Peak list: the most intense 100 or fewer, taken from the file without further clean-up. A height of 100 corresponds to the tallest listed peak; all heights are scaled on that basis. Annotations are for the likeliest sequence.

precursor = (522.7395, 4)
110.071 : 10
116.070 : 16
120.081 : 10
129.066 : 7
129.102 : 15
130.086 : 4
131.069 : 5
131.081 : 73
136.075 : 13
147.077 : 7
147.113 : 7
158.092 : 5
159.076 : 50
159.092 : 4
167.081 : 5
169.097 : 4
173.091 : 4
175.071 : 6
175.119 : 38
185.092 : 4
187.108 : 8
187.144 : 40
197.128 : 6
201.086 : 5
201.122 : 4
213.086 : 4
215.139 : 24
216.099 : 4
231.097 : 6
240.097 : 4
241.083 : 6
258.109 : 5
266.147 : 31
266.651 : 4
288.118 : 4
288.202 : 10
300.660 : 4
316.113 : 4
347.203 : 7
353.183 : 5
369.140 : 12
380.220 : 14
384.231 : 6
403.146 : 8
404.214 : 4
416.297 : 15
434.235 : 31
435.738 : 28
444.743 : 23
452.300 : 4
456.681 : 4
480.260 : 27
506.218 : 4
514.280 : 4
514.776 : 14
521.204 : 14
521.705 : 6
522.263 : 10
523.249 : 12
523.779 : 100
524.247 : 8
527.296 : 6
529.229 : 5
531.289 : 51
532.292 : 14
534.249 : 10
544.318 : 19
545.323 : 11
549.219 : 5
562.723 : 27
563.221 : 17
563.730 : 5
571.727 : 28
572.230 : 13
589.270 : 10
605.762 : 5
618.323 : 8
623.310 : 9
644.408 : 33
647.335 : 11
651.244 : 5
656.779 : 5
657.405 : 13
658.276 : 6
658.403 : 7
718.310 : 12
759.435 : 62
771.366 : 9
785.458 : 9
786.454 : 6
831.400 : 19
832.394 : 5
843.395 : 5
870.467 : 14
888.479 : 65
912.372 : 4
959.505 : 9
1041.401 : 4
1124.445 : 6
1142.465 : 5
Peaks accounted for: 531.29 = y5+, 175.12 = y1+, 266.15 = y5++, 434.24 = y4+, 571.73 = b10++, 562.72 = b10-H2O++, 563.22 = b10-H2O++ 13C, 532.29 = y5+ 13C, 572.23 = b10++ 13C, 110.07 = H immonium, 120.08 = F immonium, 618.32 = y6+, 147.08 = a2+, 347.20 = y3+, 175.07 = b2+, 1124.45 = b10-H2O+, 656.78 = b12++, 651.24 = b6+, 158.09 = y1-NH3+, 1041.40 = b9+, 456.68 = b8++, 216.10 = internal GSA, 300.66 = y6-H2O++, 266.65 = y5++ 13C
Suggested sequence: SSSDHHFNQ[+0.9840]TIGSASPSTAR
Certainty: 65%
Could also be: SSSDHHFN[+0.9840]QTIGSASPSTAR (30%)
Too few site-determining ions to place the modification firmly.
Protein: Desmoglein-1 (DSG1, Q02413) | Residues: 1017-1036 | Species: Homo sapiens | Precursor neutral mass: 2086.929 Da

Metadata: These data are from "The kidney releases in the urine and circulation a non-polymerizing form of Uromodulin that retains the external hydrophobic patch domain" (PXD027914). The biological source of the sample is Homo sapiens. Recorded for this sample: material: urine; method: Orbitrap Exploris 480, FAIMS 3 compensation voltages, 180 min gradient. Proteolysis was carried out with trypsin. Fragmentation type: HCD.